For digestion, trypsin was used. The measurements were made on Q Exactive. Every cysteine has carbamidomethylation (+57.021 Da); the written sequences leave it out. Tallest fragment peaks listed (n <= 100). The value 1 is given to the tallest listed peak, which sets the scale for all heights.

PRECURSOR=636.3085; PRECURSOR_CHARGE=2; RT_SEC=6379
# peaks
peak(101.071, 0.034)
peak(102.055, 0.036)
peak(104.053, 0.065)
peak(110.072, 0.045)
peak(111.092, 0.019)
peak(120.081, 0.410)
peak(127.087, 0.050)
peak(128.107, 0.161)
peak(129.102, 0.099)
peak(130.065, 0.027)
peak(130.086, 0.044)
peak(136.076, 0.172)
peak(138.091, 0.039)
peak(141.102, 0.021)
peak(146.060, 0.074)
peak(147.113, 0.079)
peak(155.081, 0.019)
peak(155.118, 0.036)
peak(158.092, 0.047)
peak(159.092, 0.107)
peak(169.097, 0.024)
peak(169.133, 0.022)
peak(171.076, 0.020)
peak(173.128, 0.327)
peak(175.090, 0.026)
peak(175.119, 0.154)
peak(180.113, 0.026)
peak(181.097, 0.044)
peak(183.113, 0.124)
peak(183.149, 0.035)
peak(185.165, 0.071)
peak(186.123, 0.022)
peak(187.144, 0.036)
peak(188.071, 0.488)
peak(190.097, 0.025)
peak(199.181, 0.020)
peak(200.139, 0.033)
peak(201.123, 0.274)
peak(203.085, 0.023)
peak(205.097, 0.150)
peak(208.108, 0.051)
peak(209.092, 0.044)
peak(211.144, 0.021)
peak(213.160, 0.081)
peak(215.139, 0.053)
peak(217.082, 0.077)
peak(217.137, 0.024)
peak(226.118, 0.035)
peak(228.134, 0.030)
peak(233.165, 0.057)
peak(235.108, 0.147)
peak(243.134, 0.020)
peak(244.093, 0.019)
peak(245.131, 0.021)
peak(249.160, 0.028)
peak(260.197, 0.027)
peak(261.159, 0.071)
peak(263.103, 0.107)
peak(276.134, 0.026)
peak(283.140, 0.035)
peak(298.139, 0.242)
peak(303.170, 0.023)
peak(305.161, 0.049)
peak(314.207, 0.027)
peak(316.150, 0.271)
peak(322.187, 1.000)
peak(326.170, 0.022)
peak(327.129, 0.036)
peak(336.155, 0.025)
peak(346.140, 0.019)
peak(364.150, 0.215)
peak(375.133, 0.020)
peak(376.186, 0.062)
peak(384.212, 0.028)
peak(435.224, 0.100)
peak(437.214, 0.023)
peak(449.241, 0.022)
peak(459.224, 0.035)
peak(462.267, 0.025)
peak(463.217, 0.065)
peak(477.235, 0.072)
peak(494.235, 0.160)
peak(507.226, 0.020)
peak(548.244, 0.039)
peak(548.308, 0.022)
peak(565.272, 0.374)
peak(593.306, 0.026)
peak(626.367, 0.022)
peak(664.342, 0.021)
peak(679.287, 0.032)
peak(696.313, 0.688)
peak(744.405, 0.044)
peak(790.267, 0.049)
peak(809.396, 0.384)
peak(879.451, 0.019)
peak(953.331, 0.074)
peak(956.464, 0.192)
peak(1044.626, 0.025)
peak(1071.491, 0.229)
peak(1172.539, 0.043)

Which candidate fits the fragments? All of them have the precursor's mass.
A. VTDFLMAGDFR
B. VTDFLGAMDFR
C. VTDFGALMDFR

The answer is VTDFLMAGDFR, option A. A count of matched b and y ions gives 14 for A, 11 for B and 10 for C.

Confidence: 0.99
Explained peaks: 322.187 y_2, 696.313 y_6, 120.081 imm. F, 809.396 y_7, 565.272 y_5, 173.128 a_2, 201.123 b_2, 316.150 b_3, 298.139 b_3-18, 1071.491 y_9, 364.150 int(TDF), 956.464 y_8, 494.235 y_4, 175.119 y_1, 235.108 int(DF-28), 183.113 b_2-18, 263.103 int(DF), 435.224 a_4, 217.082 int(TD), 477.235 int(TDFL), 261.159 int(FL), 463.217 b_4, 104.053 imm. M, 376.186 int(DFL), 233.165 int(FL-28), 305.161 y_2-17, 158.092 y_1-17, 1172.539 y_10, 548.244 y_5-17, 283.140 y_5(2+), 679.287 y_6-17, 175.090 int(MA-28), 217.137 int(LM-28), 437.214 y_3, 203.085 int(MA), 245.131 int(LM), 375.133 int(MAGD), 507.226 int(DFLM), 244.093 int(AGD), 346.140 int(TDF-18)